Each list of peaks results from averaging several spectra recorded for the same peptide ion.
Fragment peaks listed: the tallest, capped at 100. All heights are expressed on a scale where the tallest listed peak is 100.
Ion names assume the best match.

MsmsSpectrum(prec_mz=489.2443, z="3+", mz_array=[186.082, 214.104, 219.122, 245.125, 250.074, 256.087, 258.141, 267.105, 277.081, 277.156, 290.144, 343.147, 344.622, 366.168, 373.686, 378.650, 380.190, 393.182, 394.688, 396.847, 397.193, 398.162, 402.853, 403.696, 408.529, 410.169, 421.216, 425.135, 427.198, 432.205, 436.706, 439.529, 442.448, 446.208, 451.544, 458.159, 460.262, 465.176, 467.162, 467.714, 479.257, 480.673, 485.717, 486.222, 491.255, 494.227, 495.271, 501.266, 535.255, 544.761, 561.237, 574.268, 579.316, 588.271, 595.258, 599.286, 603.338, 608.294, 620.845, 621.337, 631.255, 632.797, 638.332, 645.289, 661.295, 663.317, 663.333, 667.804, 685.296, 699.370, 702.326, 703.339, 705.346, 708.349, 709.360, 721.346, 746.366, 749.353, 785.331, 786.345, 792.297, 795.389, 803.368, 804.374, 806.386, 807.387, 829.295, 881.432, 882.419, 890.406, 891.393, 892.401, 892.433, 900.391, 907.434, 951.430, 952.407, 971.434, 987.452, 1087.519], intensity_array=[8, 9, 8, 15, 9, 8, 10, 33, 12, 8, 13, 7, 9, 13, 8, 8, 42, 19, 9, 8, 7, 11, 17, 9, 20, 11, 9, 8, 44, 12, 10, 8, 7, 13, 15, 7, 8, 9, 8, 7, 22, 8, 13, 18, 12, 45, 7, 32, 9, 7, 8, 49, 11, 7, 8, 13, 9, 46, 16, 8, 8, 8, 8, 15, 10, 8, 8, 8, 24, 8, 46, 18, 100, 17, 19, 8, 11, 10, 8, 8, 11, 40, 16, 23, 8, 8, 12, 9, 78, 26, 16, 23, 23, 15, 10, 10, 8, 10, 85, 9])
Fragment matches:
m/z 214.10: y3 2+
m/z 290.14: y2
m/z 343.15: y5-NH3 2+
m/z 366.17: EHV internal
m/z 373.69: b7-H2O 2+
m/z 380.19: b3
m/z 393.18: y6-H2O 2+
m/z 408.53: y10 3+
m/z 410.17: y3-NH3
m/z 421.22: HVPS internal
m/z 427.20: y3
m/z 436.71: y7-H2O 2+
m/z 451.54: y11 3+
m/z 479.26: b4
m/z 485.72: y8-NH3 2+
m/z 494.23: y8 2+
m/z 535.26: y9-NH3 2+
m/z 574.27: y4
m/z 663.33: b6
m/z 667.80: y11-H2O 2+
m/z 685.30: y5-NH3
m/z 702.33: y5
m/z 703.34: y5 isotope
m/z 746.37: b7-H2O
m/z 786.35: y6-NH3
m/z 803.37: y6
m/z 890.41: y7
m/z 892.43: b8
m/z 987.45: y8
Best candidate: IEHVPSTQFHDR 0.99
Modifications: none; Elemental formula: C64H96N20O20; Calculated monoisotopic mass: 1464.7110 Da; Matched intensity: 39%; Bond coverage: 10 of 11; Residues the ladder does not order: D11-R12

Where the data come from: The sample is from Zea mays. Fragmentation mode: CID.